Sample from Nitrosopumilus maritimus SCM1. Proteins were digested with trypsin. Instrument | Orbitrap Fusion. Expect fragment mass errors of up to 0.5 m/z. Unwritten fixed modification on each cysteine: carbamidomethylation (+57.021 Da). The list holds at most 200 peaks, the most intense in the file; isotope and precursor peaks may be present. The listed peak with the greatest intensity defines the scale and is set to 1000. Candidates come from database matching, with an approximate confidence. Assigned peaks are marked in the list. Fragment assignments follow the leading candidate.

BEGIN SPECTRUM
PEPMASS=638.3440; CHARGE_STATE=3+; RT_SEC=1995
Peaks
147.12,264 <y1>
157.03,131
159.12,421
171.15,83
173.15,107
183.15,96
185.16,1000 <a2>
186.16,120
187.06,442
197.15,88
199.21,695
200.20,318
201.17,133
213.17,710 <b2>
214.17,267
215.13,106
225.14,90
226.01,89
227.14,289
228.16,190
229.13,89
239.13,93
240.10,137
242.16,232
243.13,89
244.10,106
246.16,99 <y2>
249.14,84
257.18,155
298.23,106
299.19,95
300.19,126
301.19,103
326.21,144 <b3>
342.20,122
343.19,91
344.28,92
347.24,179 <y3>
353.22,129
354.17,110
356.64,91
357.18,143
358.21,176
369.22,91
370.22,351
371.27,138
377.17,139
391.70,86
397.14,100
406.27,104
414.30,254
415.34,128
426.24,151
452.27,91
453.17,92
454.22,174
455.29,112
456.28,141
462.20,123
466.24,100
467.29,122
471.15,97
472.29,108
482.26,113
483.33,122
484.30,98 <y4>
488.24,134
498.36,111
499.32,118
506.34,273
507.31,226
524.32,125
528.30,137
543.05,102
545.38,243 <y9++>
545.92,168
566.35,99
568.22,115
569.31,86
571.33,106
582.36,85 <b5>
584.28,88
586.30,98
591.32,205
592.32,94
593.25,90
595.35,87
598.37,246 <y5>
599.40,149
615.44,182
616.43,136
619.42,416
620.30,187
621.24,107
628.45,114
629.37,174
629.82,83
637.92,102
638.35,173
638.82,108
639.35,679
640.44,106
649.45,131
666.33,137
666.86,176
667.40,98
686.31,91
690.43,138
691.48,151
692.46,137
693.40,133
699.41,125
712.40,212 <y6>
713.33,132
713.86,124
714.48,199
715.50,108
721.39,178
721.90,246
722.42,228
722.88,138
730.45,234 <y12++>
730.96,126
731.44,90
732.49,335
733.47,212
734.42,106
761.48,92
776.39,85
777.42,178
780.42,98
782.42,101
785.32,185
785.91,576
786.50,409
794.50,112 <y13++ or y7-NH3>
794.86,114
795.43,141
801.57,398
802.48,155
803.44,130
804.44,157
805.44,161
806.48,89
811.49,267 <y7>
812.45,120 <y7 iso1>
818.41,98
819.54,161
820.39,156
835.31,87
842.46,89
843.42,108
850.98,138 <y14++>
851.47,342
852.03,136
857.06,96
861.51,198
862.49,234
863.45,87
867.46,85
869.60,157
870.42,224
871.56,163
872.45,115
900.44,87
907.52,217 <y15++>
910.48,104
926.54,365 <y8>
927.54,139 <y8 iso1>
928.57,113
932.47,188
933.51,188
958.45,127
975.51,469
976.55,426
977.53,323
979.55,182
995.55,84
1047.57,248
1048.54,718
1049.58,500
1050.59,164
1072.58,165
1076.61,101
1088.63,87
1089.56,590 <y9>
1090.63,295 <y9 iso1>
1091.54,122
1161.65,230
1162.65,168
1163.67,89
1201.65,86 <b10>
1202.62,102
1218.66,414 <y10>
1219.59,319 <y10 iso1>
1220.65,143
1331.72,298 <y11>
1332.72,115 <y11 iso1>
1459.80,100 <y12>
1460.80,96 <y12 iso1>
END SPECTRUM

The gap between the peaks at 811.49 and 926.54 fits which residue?
Observed 115.05, residue mass 115.03, matched to aspartate (D).

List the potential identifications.
VLIQQIEYDVNNHTVK [99%]

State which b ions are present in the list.
b2, b3, b5 and b10.

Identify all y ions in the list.
y1, y2, y3, y4, y5, y6, y7, y8, y9, y10, y11, y12, y14 and y15.

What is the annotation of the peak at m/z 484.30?
The ion at m/z 484.30 is y4, corresponding to the last 4 residues (HTVK), charge 1+.